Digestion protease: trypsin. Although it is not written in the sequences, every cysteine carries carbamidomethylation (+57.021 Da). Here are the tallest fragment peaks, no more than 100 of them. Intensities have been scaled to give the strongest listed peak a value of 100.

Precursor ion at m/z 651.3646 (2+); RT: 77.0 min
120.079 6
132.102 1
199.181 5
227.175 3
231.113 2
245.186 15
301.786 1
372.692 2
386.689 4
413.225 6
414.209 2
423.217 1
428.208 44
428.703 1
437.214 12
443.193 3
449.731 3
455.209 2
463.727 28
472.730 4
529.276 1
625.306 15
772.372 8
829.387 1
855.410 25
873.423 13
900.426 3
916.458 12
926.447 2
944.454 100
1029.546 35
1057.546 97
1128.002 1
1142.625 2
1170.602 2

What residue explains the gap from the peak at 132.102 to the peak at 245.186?
Observed 113.084, residue mass 113.084, matched to leucine or isoleucine (L/I).

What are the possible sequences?
RGQAPDFTALIL
Estimated probability: 99%
Other possibilities: none

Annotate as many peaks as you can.
m/z 120.079: imm F
m/z 132.102: y1
m/z 227.175: y2-H2O
m/z 245.186: y2
m/z 386.689: b7++
m/z 413.225: b4
m/z 428.208: b8-H2O++
m/z 428.703: b8-NH3++
m/z 437.214: b8++
m/z 463.727: b9-H2O++
m/z 472.730: b9++
m/z 529.276: b10++
m/z 625.306: b6
m/z 772.372: b7
m/z 855.410: b8-H2O
m/z 873.423: b8
m/z 916.458: a9
m/z 926.447: b9-H2O
m/z 944.454: b9
m/z 1029.546: a10
m/z 1057.546: b10

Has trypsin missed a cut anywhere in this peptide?
The number of missed sites is 1: after R1.

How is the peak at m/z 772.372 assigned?
The m/z 772.372 peak is b7, meaning the first 7 residues (RGQAPDF), charge 1+.

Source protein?
Ran guanine nucleotide release factor (SMACR_05916, A0A8S8ZTW3), residues 123 to 134 (not unique: other genes encoding it, 1).

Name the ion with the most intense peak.
m/z 944.454 = b9; the first 9 residues (RGQAPDFTA), charge 1+.